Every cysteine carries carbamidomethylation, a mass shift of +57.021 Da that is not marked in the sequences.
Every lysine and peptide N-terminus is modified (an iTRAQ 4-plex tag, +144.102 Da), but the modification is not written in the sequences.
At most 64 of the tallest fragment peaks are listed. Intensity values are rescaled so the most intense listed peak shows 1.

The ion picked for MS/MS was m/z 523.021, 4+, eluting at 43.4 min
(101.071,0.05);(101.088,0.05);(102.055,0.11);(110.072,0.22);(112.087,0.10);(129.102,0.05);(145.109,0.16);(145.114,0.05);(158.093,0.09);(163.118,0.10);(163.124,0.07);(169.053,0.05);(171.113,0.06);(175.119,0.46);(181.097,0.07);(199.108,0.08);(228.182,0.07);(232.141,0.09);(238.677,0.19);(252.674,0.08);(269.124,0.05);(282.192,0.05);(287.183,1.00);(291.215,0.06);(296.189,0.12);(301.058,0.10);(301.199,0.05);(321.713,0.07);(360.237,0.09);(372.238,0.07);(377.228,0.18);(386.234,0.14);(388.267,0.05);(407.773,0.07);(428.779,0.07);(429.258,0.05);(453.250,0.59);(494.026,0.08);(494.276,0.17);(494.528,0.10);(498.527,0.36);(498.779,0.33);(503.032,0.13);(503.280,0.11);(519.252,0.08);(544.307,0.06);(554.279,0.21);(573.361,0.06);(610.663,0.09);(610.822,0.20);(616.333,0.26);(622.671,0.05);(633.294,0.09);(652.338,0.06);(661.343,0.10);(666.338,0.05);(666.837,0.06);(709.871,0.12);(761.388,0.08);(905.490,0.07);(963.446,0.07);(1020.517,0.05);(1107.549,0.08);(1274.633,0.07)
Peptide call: SKS[Phospho]PTISDKNSQER (strong)
Elemental formula: C75[13C]9H146N24[15N]3O32P
Calculated monoisotopic mass: 2088.0578 Da
Intensity explained: 59%
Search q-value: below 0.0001
Precursor neutral mass: 2088.055 Da
Stretches of unproven order: S11-E13
Peak identities: 175.119 -> y1, 519.252 -> y4, 633.294 -> y5, 905.490 -> y6, 453.250 -> y6++, 1020.517 -> y7, 1107.549 -> y8, 554.279 -> y8++, 610.822 -> y9++, 661.343 -> y10++, 709.871 -> y11++, 232.141 -> b1, 252.674 -> b2++, 158.093 -> y1-NH3, 652.338 -> y10-H2O++, 573.361 -> b3-H3PO4, 287.183 -> b3-H3PO4++, 386.234 -> b5-H3PO4++, 498.527 -> prec-H3PO4++++, 171.113 -> int PT-CO, 181.097 -> int PT-H2O, 199.108 -> int PT, 101.071 -> immonium Q, 102.055 -> immonium E, 112.087 -> immonium R-NH3, 145.109 -> cleaved tag, 498.779 -> prec-H3PO4++++ M+1

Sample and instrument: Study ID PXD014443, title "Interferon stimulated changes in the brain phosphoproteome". The sample is from Mus musculus. Sample conditions: material: primary astrocytes; extract: singly phosphorylated peptides; fraction: 2. Proteins were proteolysed with trypsin. Data were collected on Q Exactive.